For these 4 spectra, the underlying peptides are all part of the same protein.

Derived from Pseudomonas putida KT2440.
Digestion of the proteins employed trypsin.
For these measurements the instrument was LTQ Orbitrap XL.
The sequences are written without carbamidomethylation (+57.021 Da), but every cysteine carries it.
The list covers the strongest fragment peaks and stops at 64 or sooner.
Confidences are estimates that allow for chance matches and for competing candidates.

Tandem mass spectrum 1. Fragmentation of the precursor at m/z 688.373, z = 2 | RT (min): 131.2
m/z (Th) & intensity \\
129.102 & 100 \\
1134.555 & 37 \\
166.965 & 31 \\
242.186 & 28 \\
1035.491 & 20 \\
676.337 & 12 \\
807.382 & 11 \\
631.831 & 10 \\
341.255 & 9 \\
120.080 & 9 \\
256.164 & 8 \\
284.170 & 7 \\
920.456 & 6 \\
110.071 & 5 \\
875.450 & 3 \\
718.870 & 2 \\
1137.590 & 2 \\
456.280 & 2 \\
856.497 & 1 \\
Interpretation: LKVDLMSFSAHK
Assignment confidence: 99%
Fragment ions:
129.102: y1-H2O
1134.555: y10
242.186: b2
1035.491: y9
676.337: y6
807.382: y7
631.831: y11^2
341.255: b3
120.080: Imm-F
284.170: y2
920.456: y8
110.071: Imm-H
456.280: b4

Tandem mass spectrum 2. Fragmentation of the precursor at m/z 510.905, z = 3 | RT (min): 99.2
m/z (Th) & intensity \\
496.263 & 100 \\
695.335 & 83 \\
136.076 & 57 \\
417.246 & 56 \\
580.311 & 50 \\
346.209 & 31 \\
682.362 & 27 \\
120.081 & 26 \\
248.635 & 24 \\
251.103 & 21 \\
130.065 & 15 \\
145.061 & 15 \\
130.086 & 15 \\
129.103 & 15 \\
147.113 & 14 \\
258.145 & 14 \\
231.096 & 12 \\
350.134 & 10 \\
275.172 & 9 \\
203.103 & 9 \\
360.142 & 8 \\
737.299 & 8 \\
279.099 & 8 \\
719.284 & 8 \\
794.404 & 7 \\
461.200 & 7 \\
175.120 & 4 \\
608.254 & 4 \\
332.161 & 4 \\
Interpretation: FTTEEEVDYAAQK
Assignment confidence: 99%
Fragment ions:
695.335: y6
136.076: Imm-Y
417.246: y4
580.311: y5
346.209: y3
120.081: Imm-F
251.103: int(DY-CO)
130.086: y1-NH3
129.103: y1-H2O
147.113: y1
258.145: y2-NH3
231.096: int(TE)
350.134: int(DYA)
275.172: y2
203.103: int(TT)
360.142: int(TEE)
737.299: b6
279.099: int(DY)
719.284: b6-H2O
794.404: y7
461.200: b4-H2O
608.254: b5
332.161: b3-H2O

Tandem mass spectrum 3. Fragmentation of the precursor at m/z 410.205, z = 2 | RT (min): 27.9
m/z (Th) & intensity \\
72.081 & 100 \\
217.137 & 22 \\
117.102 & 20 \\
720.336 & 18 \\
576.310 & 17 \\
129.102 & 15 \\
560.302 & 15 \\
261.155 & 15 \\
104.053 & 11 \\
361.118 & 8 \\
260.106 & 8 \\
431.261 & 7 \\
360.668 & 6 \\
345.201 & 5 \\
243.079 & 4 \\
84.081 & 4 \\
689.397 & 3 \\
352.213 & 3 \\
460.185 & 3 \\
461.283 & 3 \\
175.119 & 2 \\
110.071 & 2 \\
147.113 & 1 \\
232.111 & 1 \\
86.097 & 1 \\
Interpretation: VCEAVNK
Assignment confidence: 99%
Fragment ions:
72.081: Imm-V
720.336: y6
129.102: y1-H2O
560.302: y5
261.155: y2
361.118: int(CEA)
260.106: b2
431.261: y4
360.668: y6^2
84.081: Imm-K-NH3
460.185: b4
147.113: y1
232.111: a2

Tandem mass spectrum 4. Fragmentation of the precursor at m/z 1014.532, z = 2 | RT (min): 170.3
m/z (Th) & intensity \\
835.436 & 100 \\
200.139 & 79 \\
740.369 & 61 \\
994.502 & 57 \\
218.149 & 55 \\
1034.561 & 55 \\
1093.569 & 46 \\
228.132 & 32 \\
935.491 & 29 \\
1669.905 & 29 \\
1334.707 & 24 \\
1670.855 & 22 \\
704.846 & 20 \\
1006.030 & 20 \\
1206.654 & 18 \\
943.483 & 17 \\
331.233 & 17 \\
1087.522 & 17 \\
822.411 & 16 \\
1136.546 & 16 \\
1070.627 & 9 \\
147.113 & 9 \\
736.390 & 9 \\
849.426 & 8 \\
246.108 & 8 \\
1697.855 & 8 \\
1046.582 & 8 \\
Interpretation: SGTLPTHQIVGMGEAFAIAK
Assignment confidence: 99%
Fragment ions:
835.436: y16^2
200.139: y2-H2O
740.369: b15^2
994.502: y10
218.149: y2
1034.561: b10
1093.569: y11
935.491: b9
1334.707: y13
704.846: b14^2
1006.030: prec-NH3^2
1206.654: y12
331.233: y3
822.411: b8
147.113: y1
736.390: y14^2
849.426: b17^2
246.108: b3

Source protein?
Cysteine desulfurase IscS (iscS, Q88PK8).

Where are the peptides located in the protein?
LKVDLMSFSAHK (195-206), SGTLPTHQIVGMGEAFAIAK (241-260), FTTEEEVDYAAQK (360-372), VCEAVNK (373-379).

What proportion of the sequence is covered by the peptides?
52 of 404 residues (13%).